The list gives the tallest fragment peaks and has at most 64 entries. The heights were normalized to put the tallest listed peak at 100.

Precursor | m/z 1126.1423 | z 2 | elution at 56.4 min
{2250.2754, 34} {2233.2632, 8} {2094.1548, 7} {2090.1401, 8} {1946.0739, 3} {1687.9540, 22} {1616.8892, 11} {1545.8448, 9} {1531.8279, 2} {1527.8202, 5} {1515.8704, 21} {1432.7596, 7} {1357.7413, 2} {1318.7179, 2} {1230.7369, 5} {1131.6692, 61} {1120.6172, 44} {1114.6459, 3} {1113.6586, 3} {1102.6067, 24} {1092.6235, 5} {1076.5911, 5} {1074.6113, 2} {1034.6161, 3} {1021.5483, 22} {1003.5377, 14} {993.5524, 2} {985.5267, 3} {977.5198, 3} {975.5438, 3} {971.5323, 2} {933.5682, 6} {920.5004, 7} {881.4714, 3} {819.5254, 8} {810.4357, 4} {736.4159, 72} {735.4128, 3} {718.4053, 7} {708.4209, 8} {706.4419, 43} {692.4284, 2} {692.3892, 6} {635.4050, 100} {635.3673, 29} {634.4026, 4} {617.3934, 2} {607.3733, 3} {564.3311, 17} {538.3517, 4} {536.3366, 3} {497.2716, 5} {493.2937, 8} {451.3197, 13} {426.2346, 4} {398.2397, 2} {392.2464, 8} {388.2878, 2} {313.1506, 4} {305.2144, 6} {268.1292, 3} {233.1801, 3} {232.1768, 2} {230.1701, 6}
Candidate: [TMTpro]-STAATPSTVPTNIAPSK[TMTpro]
Conf.: 99%
Chemical formula: C86[13C]14H169N21[15N]4O32
Share of listed intensity explained: 83%
Cleavages seen: 15 of 16
Protein match: Mitochondrial antiviral-signaling protein (Mavs, Q66HG9)
Location: 312-328
Protein's organism: Rattus norvegicus
Precursor neutral mass: 2250.270 Da
Order taken from the database: P6-S7
Marked peaks:
451.32,y1 +K[TMTpro]
538.35,y2 +S
635.41,y3 +P
706.44,y4 +A
819.53,y5 +I
933.57,y6 +N
1034.62,y7 +T
1131.67,y8 +P
1230.74,y9 +V
1515.87,y12 +PST
1687.95,y14 +AT
392.25,b1 +[TMTpro]-S
493.29,b2 +T
564.33,b3 +A
635.37,b4 +A
736.42,b5 +T
920.50,b7 +PS
1021.55,b8 +T
1120.62,b9 +V
1318.72,b11 +PT
1432.76,b12 +N
1545.84,b13 +I
1616.89,b14 +A
617.39,y3-H2O
1113.66,y8-H2O
1114.65,y8-NH3
718.41,b5-H2O
1003.54,b8-H2O
1102.61,b9-H2O
1527.82,b13-H2O
536.34,a3
607.37,a4
708.42,a5
993.55,a8
1092.62,a9
313.15,int PTN
426.23,int PTNI
497.27,int PTNIA
305.21,tag ion

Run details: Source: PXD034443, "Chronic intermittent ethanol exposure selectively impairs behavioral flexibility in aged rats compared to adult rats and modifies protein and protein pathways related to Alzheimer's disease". Sample: Rattus norvegicus. Digestion enzyme: trypsin. Tandem mass spectra were obtained on Q Exactive HF.